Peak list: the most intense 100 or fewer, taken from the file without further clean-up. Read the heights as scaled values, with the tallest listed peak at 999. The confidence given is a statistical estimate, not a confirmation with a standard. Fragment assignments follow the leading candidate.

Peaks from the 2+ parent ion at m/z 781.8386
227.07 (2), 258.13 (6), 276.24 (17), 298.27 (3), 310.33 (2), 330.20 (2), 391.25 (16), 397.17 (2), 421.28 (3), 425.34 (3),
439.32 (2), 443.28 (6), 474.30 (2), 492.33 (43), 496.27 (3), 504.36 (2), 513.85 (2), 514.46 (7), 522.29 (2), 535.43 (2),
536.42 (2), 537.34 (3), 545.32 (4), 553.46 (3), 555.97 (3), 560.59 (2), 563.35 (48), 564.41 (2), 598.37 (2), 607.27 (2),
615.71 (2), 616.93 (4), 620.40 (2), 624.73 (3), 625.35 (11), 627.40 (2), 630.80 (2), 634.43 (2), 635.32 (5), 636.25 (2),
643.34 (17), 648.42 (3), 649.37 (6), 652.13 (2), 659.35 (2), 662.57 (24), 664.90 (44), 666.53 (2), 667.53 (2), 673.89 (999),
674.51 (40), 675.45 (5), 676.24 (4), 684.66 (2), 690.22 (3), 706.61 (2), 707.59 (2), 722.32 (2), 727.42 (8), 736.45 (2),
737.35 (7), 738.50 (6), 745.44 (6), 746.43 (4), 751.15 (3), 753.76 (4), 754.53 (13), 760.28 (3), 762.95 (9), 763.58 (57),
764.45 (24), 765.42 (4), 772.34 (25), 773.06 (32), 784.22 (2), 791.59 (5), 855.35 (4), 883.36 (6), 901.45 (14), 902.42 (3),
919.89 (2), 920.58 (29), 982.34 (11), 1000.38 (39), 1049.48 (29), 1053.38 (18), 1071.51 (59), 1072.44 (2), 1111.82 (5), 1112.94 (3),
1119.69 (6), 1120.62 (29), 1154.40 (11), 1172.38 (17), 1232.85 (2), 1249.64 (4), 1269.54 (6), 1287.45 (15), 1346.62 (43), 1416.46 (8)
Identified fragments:
- y12++, 673.89
- b10, 1071.51
- y5, 563.35
- y12-H2O++, 664.90
- y4, 492.33
- y12, 1346.62
- b9, 1000.38
- p-H2O++, 773.06
- y10, 1120.62
- y9, 1049.48
- y8, 920.58
- b7, 772.34
- y6, 662.57
- y5 isotope, 564.41
- b10 isotope, 1072.44
Suggested sequence: SEPEAEEEVATDEK
ID confidence: 99%
PTMs: none; Calculated mass: 1561.6631 Da; Error: -0.3 ppm; Share of listed intensity explained: 74%; Order not fixed by the main ion series: S1-E2, P3-E4, T11-K14

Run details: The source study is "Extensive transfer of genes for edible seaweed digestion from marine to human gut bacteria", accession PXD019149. The specimen is from Bacteroides thetaiotaomicron. Experimental condition: strain: 3731. The sample was digested using trypsin. Tandem mass spectra were obtained on LTQ Orbitrap Classic. Fragments were measured at unit resolution, so match them within 0.5 m/z.